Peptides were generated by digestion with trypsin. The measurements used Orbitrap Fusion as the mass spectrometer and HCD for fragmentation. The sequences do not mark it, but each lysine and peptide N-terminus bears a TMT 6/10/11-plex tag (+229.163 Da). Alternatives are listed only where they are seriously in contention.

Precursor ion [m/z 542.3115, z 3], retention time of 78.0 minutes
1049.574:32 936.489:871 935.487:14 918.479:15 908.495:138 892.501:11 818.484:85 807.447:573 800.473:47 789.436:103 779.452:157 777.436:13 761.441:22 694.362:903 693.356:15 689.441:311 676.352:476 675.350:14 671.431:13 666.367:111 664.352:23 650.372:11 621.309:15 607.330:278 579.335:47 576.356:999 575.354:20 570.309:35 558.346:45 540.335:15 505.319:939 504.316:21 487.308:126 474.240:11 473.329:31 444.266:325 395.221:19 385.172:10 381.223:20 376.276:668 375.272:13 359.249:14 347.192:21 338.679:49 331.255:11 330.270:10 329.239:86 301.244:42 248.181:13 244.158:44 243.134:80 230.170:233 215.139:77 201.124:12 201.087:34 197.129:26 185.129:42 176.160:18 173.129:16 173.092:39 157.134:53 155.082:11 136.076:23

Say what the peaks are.
376.276 y1; 505.319 y2; 576.356 y3; 689.441 y4; 818.484 y5; 329.239 b1; 444.266 b2; 607.330 b3; 694.362 b4; 807.447 b5; 936.489 b6; 1049.574 b7; 359.249 y1-NH3; 487.308 y2-H2O; 244.158 y2-H2O++; 558.346 y3-H2O; 671.431 y4-H2O; 800.473 y5-H2O; 676.352 b4-H2O; 789.436 b5-H2O; 918.479 b6-H2O; 301.244 a1; 579.335 a3; 666.367 a4; 779.452 a5; 908.495 a6; 157.134 int. LA-CO; 173.092 int. AE-CO; 173.129 int. SL-CO; 185.129 int. LA; 201.087 int. AE; 201.124 int. SL; 215.139 int. LE-CO; 243.134 int. LE; 136.076 imm(Y); 230.170 intact tag

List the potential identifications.
- VDYSLELAEK (confidence 99%)

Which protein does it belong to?
SD11922p (Spn55B, Q7JV69), residues 274 to 283.

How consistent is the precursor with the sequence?
The deviation from the calculated m/z of 542.3115 is +0.1 ppm.

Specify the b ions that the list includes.
b1, b2, b3, b4, b5, b6 and b7.